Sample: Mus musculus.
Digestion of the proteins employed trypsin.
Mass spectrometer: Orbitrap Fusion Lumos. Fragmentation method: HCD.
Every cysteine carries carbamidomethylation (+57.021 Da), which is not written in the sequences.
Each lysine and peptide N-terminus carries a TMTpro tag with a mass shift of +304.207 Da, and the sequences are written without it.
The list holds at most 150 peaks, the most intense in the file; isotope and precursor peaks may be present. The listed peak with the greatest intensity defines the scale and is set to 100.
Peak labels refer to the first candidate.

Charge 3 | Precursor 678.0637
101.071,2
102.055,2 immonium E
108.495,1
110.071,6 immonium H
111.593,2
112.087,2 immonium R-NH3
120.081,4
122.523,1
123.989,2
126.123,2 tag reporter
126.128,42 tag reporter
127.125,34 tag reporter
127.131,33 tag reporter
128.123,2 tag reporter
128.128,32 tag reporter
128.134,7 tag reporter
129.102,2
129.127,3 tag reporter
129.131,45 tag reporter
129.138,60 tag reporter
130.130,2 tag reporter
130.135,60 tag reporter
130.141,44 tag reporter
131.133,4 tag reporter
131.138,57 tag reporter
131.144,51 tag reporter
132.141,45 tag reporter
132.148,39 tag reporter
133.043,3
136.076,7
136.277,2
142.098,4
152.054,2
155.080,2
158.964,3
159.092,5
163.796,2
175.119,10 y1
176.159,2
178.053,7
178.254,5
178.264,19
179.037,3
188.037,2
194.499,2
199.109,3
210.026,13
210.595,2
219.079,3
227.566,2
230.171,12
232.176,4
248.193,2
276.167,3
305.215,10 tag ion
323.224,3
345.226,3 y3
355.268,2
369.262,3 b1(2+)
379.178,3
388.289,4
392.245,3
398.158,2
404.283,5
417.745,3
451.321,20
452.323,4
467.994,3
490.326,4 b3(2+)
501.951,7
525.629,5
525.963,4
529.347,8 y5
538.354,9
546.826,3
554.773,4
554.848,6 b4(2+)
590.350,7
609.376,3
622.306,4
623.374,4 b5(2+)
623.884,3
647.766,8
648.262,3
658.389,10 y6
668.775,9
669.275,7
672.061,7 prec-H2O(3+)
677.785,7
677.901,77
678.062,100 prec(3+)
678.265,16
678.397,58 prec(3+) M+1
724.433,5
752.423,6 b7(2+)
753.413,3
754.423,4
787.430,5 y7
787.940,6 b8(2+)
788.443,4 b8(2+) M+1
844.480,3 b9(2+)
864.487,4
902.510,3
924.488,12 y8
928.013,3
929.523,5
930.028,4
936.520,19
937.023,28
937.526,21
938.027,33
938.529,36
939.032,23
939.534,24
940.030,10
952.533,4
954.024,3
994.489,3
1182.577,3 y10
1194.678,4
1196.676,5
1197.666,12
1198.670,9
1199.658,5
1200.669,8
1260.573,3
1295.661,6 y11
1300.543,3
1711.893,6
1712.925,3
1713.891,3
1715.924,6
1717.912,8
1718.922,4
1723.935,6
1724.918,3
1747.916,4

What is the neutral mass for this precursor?
Applying (m/z − 1.00728) × 3 yields 2031.169 Da.

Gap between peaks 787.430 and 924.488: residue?
Measured gap 137.058 versus residue mass 137.059: a match to histidine (H).

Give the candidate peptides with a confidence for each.
KLEEHEEALLGR
Assignment confidence: 0.99

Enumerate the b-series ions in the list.
b1, b3, b4, b5, b7, b8 and b9.

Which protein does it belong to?
Golgb1 protein (Golgb1, B2RWW2), residues 268 to 279.

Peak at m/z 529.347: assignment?
m/z 529.347, ion y5, the last 5 residues (ALLGR), charge 1+.

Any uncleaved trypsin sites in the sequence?
1 skipped, after K1.